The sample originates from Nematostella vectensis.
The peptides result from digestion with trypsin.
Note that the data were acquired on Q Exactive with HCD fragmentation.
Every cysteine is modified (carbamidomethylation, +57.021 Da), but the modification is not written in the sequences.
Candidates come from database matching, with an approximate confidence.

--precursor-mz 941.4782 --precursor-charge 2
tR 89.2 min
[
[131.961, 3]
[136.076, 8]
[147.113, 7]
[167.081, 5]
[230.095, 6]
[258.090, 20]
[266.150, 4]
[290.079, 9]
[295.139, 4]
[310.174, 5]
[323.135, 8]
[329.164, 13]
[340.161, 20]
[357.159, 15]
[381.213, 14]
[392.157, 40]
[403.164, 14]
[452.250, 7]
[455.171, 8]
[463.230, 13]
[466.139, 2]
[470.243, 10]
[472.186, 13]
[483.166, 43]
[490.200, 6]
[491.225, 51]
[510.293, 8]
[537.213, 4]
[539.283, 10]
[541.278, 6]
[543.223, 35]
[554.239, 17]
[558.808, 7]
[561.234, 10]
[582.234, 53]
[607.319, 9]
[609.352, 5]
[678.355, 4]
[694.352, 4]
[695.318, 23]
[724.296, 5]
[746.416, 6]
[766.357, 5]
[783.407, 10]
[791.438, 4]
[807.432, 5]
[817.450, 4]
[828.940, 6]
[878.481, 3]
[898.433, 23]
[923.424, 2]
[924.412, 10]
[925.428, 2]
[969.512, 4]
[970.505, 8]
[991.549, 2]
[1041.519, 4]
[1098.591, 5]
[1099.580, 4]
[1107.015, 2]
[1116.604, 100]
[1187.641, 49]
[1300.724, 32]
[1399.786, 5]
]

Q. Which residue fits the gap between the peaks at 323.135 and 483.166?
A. The gap amounts to 160.031; the matching residue is cysteine (C) with carbamidomethylation at residue mass 160.031.

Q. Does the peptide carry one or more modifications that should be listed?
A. Yes, as follows: cyclisation to pyroglutamate on the N-terminus.

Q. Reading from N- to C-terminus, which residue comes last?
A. K, that is, lysine.

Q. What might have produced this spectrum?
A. {"[Gln->pyro-Glu]-QNPCVLAPTTAHVSLYK": 0.99}

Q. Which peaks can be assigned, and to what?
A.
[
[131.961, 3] [?]
[136.076, 8] [immonium Y]
[147.113, 7] [y1]
[167.081, 5] [?]
[230.095, 6] [int. PC-CO]
[258.090, 20] [int. PC]
[266.150, 4] [?]
[290.079, 9] [?]
[295.139, 4] [a3]
[310.174, 5] [y2]
[323.135, 8] [b3]
[329.164, 13] [?]
[340.161, 20] [?]
[357.159, 15] [int. PCV]
[381.213, 14] [?]
[392.157, 40] [?]
[403.164, 14] [?]
[452.250, 7] [?]
[455.171, 8] [a4]
[463.230, 13] [?]
[466.139, 2] [b4-NH3]
[470.243, 10] [int. PCVL]
[472.186, 13] [?]
[483.166, 43] [b4]
[490.200, 6] [?]
[491.225, 51] [?]
[510.293, 8] [y4]
[537.213, 4] [?]
[539.283, 10] [?]
[541.278, 6] [int. PCVLA]
[543.223, 35] [?]
[554.239, 17] [a5]
[558.808, 7] [y10^2]
[561.234, 10] [?]
[582.234, 53] [b5]
[607.319, 9] [int. PTTAHV]
[609.352, 5] [y5]
[678.355, 4] [?]
[694.352, 4] [?]
[695.318, 23] [b6]
[724.296, 5] [?]
[746.416, 6] [y6]
[766.357, 5] [b7]
[783.407, 10] [?]
[791.438, 4] [?]
[807.432, 5] [?]
[817.450, 4] [y7]
[828.940, 6] [y15^2]
[878.481, 3] [?]
[898.433, 23] [?]
[923.424, 2] [?]
[924.412, 10] [?]
[925.428, 2] [?]
[969.512, 4] [?]
[970.505, 8] [?]
[991.549, 2] [?]
[1041.519, 4] [?]
[1098.591, 5] [y10-H2O]
[1099.580, 4] [y10-NH3]
[1107.015, 2] [?]
[1116.604, 100] [y10]
[1187.641, 49] [y11]
[1300.724, 32] [y12]
[1399.786, 5] [y13]
]

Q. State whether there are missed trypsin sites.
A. None present.

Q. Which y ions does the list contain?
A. y1, y2, y4, y5, y6, y7, y10, y11, y12, y13 and y15.

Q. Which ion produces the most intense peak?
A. m/z 1116.604 corresponds to y10, i.e. the last 10 residues (PTTAHVSLYK), charge 1+.

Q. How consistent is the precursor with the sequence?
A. The calculated m/z equals 941.4800; accordingly, the error equals -1.9 ppm.